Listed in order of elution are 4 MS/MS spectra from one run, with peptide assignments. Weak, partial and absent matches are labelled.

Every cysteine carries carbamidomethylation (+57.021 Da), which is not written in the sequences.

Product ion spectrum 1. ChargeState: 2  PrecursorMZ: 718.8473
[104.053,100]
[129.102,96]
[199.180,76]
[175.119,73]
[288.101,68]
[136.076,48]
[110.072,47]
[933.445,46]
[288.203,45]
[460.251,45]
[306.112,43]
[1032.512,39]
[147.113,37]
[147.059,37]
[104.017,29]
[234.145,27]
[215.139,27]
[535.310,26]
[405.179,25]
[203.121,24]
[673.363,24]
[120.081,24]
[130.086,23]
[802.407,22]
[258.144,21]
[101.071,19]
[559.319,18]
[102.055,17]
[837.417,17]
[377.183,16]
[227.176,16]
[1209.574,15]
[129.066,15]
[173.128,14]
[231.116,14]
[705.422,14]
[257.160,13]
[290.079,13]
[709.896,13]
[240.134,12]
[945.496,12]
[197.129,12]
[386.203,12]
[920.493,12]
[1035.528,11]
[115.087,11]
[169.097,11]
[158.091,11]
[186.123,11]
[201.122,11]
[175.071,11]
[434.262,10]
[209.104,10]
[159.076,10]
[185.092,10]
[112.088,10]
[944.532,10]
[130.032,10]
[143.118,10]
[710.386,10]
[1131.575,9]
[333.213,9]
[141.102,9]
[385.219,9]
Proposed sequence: SSMVVMENVGQQK
Reliability: 0.99
Runners-up: -
Formula: C58H101N17O21S2
Fragment assignments: [(147.113, "y1"), (460.251, "y4"), (559.319, "y5"), (673.363, "y6"), (802.407, "y7"), (933.445, "y8"), (1032.512, "y9"), (1131.575, "y10"), (175.071, "b2"), (306.112, "b3"), (405.179, "b4"), (129.102, "y1-H2O"), (130.086, "y1-NH3"), (257.160, "y2-H2O"), (258.144, "y2-NH3"), (385.219, "y3-H2O"), (386.203, "y3-NH3"), (288.101, "b3-H2O"), (377.183, "a4"), (101.071, "immonium Q"), (102.055, "immonium E"), (104.053, "immonium M")]

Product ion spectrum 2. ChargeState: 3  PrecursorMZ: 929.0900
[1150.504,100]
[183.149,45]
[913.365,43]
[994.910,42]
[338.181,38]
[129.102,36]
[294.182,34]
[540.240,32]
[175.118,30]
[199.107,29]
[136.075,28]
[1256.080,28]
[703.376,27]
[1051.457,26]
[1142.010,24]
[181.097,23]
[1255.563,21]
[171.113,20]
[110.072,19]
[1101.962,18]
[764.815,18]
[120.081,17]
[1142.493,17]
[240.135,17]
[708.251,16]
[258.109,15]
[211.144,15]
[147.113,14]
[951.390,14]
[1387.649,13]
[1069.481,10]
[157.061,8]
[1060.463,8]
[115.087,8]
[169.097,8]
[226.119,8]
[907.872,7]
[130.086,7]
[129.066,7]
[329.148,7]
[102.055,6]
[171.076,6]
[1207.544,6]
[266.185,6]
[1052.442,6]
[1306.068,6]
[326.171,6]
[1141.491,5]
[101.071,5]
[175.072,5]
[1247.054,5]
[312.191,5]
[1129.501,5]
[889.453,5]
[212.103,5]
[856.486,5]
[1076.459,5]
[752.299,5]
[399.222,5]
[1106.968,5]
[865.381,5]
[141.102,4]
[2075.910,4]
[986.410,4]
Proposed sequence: SSTPLPTISSSAENTRQN[Deamidated]GSNDSDRY
Reliability: 0.80
Runners-up: -
Fragment assignments: [(338.181, "y2"), (540.240, "y4"), (913.365, "y8"), (907.872, "y16²⁺"), (951.390, "y17²⁺"), (994.910, "y18²⁺"), (1051.457, "y19²⁺"), (1101.962, "y20²⁺"), (1150.504, "y21²⁺"), (1255.563, "y23²⁺"), (175.072, "b2"), (752.299, "y6-NH3"), (986.410, "y18-NH3²⁺"), (1141.491, "y21-H2O²⁺"), (1142.010, "y21-NH3²⁺"), (1247.054, "y23-NH3²⁺"), (157.061, "b2-H2O"), (258.109, "b3-H2O"), (171.113, "TP-CO internal"), (181.097, "TP-H2O internal"), (183.149, "PL-CO internal"), (199.107, "TP internal"), (211.144, "PL internal"), (294.182, "TPL-H2O internal"), (312.191, "TPL internal"), (399.222, "STPL internal"), (101.071, "immonium Q"), (102.055, "immonium E"), (136.075, "immonium Y")]

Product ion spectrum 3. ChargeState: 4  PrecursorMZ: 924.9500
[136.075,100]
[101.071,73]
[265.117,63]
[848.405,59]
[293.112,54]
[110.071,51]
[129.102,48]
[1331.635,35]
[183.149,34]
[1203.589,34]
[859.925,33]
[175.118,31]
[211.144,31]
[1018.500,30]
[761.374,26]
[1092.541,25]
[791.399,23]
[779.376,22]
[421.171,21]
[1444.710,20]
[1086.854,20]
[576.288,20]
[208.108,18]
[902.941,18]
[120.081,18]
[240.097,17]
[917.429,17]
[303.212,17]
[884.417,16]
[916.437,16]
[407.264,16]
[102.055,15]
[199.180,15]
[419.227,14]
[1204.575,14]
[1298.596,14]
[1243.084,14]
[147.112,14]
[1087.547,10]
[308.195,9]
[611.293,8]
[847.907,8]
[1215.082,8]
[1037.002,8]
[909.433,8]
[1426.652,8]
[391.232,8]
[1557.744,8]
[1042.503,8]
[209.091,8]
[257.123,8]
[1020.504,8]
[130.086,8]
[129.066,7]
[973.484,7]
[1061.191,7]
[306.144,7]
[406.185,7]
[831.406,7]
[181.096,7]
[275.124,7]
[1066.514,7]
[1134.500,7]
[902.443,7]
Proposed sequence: YEQPPLVQQQGAGSEHIDHHIQGQGLSGQGLCAR with an M+1 precursor
Reliability: 0.85
Runners-up: -
Formula: C156H243N51O52S
Fragment assignments: [(175.118, "y1"), (406.185, "y3"), (576.288, "y5"), (761.374, "y7"), (848.405, "y8"), (1018.500, "y10"), (1203.589, "y12"), (1331.635, "y13"), (1444.710, "y14"), (791.399, "y15²⁺"), (859.925, "y16²⁺"), (917.429, "y17²⁺"), (1042.503, "y19²⁺"), (1243.084, "y24²⁺"), (1092.541, "y31³⁺"), (293.112, "b2"), (421.171, "b3"), (1298.596, "y25-NH3²⁺"), (1426.652, "y27-NH3²⁺"), (1066.514, "b9-NH3"), (265.117, "a2"), (129.066, "GA internal"), (183.149, "PL-CO internal"), (211.144, "PL internal"), (257.123, "QQ internal"), (275.124, "HH internal"), (308.195, "PPL internal"), (407.264, "PPLV internal"), (101.071, "immonium Q"), (102.055, "immonium E"), (110.071, "immonium H"), (136.075, "immonium Y")]

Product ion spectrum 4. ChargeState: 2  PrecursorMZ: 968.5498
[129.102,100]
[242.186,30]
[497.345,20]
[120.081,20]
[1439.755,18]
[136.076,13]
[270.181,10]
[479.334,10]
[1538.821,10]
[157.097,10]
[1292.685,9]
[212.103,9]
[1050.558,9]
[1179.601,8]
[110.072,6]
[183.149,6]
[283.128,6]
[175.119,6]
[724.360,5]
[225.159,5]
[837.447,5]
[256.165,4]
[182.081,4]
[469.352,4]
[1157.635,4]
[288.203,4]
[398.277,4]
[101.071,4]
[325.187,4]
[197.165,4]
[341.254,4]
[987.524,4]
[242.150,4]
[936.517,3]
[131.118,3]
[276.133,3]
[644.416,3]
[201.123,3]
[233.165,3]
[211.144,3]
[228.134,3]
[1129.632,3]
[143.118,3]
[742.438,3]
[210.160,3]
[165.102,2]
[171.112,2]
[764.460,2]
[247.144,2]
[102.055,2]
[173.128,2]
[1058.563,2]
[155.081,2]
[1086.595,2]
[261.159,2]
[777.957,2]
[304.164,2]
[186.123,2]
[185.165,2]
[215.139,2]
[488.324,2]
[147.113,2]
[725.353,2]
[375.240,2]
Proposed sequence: GVLKVFLENVIRDAVTY
Reliability: 0.99
Runners-up: -
Formula: C90H146N22O25
Fragment assignments: [(182.081, "y1"), (283.128, "y2"), (724.360, "y6"), (837.447, "y7"), (936.517, "y8"), (1050.558, "y9"), (1179.601, "y10"), (1292.685, "y11"), (1439.755, "y12"), (1538.821, "y13"), (157.097, "b2"), (270.181, "b3"), (398.277, "b4"), (497.345, "b5"), (644.416, "b6"), (742.438, "b13²⁺"), (777.957, "b14²⁺"), (479.334, "b5-H2O"), (129.102, "a2"), (242.186, "a3"), (469.352, "a5"), (143.118, "AV-CO internal"), (171.112, "AV internal"), (173.128, "VT-CO internal"), (201.123, "VT internal"), (233.165, "FL-CO internal"), (247.144, "VF internal"), (261.159, "FL internal"), (341.254, "VLK internal"), (375.240, "KVF internal"), (488.324, "LKVF internal"), (102.055, "immonium E"), (120.081, "immonium F"), (136.076, "immonium Y")]

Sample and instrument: The biological source of the sample is Homo sapiens. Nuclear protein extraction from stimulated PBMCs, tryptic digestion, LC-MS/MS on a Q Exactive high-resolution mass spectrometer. Experimental condition: material: peripheral blood mononuclear cells; treatment: inflammatory stimulation; extract: nuclear proteins; method: Q Exactive LC-MS/MS. Dissociation method: HCD.